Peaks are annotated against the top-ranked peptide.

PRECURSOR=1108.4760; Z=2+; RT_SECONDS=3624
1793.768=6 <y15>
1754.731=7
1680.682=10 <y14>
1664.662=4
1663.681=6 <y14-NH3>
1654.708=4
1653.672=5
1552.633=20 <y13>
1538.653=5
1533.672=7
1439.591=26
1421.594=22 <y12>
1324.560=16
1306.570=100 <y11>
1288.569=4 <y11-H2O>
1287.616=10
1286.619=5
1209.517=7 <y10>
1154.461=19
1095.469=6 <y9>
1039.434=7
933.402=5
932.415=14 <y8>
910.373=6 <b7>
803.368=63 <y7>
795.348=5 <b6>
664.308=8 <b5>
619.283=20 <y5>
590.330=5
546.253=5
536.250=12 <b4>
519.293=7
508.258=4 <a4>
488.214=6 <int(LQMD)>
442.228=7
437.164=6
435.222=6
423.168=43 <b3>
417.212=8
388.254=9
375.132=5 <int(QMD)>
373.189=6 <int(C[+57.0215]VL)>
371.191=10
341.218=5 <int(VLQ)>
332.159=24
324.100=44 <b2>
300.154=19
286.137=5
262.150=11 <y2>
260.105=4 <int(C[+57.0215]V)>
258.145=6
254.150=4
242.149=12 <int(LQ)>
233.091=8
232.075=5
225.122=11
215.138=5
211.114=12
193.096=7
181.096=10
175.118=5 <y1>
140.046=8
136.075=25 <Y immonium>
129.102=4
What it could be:
* YC[+57.0215]VLQMDPNYEPSPMESR: 99%
Modifications: carbamidomethylation on C2 | Molecular formula: C94H142N24O32S3 | Calculated monoisotopic mass: 2214.9384 Da | Precursor mass error: -0.4 ppm | Cleavages seen: 13 of 17 | Precursor neutral mass: 2214.937 Da | Residues the ladder does not order: Y1-C2, P12-S13, P14-E16

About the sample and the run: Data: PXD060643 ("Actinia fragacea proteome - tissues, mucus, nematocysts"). The sample originates from Actinia fragacea. Digestion of the proteins employed trypsin. Recorded on Q Exactive HF.